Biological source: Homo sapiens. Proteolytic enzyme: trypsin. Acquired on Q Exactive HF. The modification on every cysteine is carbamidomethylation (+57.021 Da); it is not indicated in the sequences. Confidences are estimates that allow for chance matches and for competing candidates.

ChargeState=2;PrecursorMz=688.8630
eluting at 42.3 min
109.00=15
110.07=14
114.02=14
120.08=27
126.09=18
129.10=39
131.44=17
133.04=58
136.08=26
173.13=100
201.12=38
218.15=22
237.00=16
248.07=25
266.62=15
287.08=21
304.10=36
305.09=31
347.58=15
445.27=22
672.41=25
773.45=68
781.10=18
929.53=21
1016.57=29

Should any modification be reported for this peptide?
Nope.

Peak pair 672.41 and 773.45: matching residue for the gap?
The spacing of 101.04 matches threonine (T), whose residue mass is 101.05.

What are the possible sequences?
TVCSGVTGAVNLAK
Confidence: 99%

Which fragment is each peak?
173.13 -> a2, 773.45 -> y8, 133.04 -> immonium C(cam), 129.10 -> y1-H2O, 201.12 -> b2, 305.09 -> int. CSG, 1016.57 -> y11, 672.41 -> y7, 248.07 -> int. CS, 218.15 -> y2, 445.27 -> y4, 929.53 -> y10, 287.08 -> int. CSG-H2O

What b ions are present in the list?
b2.

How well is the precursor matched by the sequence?
The calculated m/z comes out at 688.8638, for an error of -1.1 ppm.

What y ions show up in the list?
y2, y4, y7, y8, y10 and y11.